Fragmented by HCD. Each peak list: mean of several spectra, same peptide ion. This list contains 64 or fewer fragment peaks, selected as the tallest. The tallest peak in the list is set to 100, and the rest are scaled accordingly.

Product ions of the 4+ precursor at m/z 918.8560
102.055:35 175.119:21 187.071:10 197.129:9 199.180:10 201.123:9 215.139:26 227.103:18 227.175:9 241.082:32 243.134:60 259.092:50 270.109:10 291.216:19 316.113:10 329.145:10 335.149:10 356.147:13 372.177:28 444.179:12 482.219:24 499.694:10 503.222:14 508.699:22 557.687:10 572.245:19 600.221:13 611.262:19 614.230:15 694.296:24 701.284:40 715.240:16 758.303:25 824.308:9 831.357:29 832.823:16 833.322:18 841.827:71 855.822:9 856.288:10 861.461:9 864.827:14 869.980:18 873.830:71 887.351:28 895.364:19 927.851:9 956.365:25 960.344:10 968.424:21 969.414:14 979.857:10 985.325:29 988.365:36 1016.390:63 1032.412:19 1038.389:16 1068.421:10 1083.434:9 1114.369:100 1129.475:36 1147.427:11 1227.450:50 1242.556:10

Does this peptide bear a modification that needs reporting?
Yes (an iTRAQ 4-plex tag on the N-terminus, phosphorylation on S4, oxidation on M25 and carbamidomethylation on C28).

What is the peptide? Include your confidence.
  (itraq4)-EDNS(ph)EGEEILEEVGGDPEEEDDHHM(ox)EFC(cam)R: high

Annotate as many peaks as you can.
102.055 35 E immonium
175.119 21 y1
187.071 10 EG internal
197.129 9 n/a
199.180 10 IL-CO internal
201.123 9 n/a
215.139 26 EI-CO internal
227.103 18 PE internal
227.175 9 IL internal
241.082 32 EE-H2O internal
243.134 60 EI internal
259.092 50 EE internal
270.109 10 GDP internal
291.216 19 n/a
316.113 10 EGE internal
329.145 10 VGGD internal
335.149 10 y2
356.147 13 PEE internal
372.177 28 EEI internal
444.179 12 n/a
482.219 24 y3
499.694 10 n/a
503.222 14 b3
508.699 22 n/a
557.687 10 n/a
572.245 19 b4-H3PO4
600.221 13 PEEED internal
611.262 19 y4
614.230 15 n/a
694.296 24 y5-CH4SO
701.284 40 b5-H3PO4
715.240 16 PEEEDD internal
758.303 25 y5
824.308 9 n/a
831.357 29 y6-CH4SO
832.823 16 n/a
833.322 18 n/a
841.827 71 y13-CH4SO²⁺
855.822 9 n/a
856.288 10 b6
861.461 9 n/a
864.827 14 y13-H2O²⁺
869.980 18 n/a
873.830 71 y13²⁺
887.351 28 b7-H3PO4
895.364 19 y6
927.851 9 n/a
956.365 25 y16-CH4SO²⁺
960.344 10 n/a
968.424 21 y7-CH4SO
969.414 14 y7-CH4SO 13C
979.857 10 y16-NH3²⁺
985.325 29 b7
988.365 36 y16²⁺
1016.390 63 b8-H3PO4
1032.412 19 y7
1038.389 16 n/a
1068.421 10 n/a
1083.434 9 y8-CH4SO
1114.369 100 b8
1129.475 36 b9-H3PO4
1147.427 11 y8
1227.450 50 b9
1242.556 10 b10-H3PO4